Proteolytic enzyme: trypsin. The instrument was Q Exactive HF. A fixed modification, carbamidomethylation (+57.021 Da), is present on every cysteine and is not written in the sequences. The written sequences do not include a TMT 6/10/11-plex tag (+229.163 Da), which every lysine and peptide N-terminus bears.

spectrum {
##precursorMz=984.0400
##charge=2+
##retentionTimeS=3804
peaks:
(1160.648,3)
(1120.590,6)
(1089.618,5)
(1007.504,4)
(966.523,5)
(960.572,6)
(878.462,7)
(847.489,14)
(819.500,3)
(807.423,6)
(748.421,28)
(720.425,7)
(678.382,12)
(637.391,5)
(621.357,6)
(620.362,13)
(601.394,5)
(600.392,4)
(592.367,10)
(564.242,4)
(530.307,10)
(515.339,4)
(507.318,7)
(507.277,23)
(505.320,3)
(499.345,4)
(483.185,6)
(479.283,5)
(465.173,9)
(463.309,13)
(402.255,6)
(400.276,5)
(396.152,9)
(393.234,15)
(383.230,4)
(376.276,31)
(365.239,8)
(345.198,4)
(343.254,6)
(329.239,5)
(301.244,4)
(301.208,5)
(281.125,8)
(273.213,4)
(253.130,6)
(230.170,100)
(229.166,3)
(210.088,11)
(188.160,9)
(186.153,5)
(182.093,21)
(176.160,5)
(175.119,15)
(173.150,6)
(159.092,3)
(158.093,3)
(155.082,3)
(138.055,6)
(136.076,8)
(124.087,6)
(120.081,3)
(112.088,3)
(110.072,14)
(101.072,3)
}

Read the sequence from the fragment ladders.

The 2+ precursor at m/z 984.0400 corresponds to a neutral mass of 1966.065 Da.

y series read C-terminus first; origin at water plus a proton (19.018):
y1 376.276: +357.258 = K(+229.16)
y2 507.318: +131.042 = M
y3 621.357: +114.039 = N
y4 678.382: +57.025 = G
y5 807.423: +129.041 = E
y6 878.462: +71.039 = A
y7 1007.504: +129.042 = E
y8 1120.590: +113.086 = L/I
Difference between MH+ and the last y ion: 846.48 = residues not identified by this step

Take a proton (1.007) as the start and read the b series from the N-terminus:
b1 393.234: +392.227 = Y with the terminal +229.16
b2 507.277: +114.043 = N
b3 620.362: +113.085 = L/I
b4 748.421: +128.059 = Q
b5 847.489: +99.068 = V
b6 960.572: +113.083 = L/I
b7 1089.618: +129.046 = E
b8 1160.648: +71.030 = A

The spectrum matches YNLQVLEAEGNMK, whose calculated mass is 1966.060 Da. The mass differences alone cannot distinguish L from I.

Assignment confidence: 0.99
Assigned peaks: Imm-Q 101.072, Imm-Y 136.076, cleaved tag 230.170, a1 365.239, y1 376.276, b1 393.234, a2 479.283, b2 507.277, y2 507.318, a3 592.367, b3 620.362, y3 621.357, y4 678.382, a4 720.425, b4 748.421, y5 807.423, b5 847.489, y6 878.462, b6 960.572, y7 1007.504, b7 1089.618, y8 1120.590, b8 1160.648